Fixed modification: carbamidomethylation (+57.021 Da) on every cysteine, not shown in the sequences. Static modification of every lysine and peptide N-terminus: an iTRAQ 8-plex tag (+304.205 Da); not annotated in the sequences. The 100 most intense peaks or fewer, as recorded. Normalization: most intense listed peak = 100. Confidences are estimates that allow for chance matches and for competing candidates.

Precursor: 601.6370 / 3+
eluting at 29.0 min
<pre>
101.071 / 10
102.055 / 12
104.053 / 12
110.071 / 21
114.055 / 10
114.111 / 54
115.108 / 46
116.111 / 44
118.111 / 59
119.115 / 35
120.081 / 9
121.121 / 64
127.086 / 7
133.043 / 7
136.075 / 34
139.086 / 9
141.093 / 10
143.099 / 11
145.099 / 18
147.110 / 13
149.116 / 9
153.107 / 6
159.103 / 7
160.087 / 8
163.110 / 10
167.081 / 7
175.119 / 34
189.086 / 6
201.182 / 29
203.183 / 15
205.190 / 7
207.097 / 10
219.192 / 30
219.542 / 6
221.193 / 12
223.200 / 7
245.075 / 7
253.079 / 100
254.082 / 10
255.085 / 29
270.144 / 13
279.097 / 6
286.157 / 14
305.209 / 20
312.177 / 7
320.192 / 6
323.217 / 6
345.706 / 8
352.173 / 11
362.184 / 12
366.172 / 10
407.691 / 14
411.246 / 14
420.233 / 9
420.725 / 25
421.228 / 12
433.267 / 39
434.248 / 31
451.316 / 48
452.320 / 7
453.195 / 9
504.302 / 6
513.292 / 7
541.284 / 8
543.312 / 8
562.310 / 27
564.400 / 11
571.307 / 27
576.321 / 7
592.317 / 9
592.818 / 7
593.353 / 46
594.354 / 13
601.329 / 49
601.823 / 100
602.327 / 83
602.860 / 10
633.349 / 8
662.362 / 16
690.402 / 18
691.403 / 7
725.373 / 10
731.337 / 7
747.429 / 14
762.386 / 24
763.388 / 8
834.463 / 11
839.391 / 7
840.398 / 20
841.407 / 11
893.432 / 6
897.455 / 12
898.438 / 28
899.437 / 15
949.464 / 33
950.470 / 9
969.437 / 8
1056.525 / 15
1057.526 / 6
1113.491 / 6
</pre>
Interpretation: QEYDESGPS(-h2o)IVHR
Estimated probability: 0.90
Chemical formula: C71[13C]7H119N22[15N]O26
Monoisotopic mass: 1801.8902 Da
Precursor mass error: -0.6 ppm
Backbone bonds with an ion: 11 of 12
Order not shown by the fragments: S9-I10
Fragment annotation: y1 (175.119), y2 (312.177), y3 (411.246), y5 (593.353), y6 (690.402), y6^2 (345.706), y7 (747.429), y8 (834.463), b1 (433.267), b2 (562.310), b3 (725.373), b4 (840.398), b5 (969.437), b7 (1113.491), y5-NH3 (576.321), Imm-Q (101.071), Imm-E (102.055), Imm-H (110.071), Imm-Y (136.075), tag ion (305.209), tag reporter (114.111), tag reporter (115.108), tag reporter (116.111), tag reporter (118.111), tag reporter (119.115), tag reporter (121.121), y5 isotope (594.354), y6 isotope (691.403), b4 isotope (841.407)

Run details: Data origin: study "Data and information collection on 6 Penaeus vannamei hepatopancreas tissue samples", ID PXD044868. Sample species: Penaeus vannamei. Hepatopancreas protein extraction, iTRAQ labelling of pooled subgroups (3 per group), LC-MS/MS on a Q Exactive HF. The sample: material: hepatopancreas; treatment: white spot syndrome virus infection; time: 12 h post infection. Enzyme used for proteolysis: trypsin. The measurements were made on Q Exactive HF.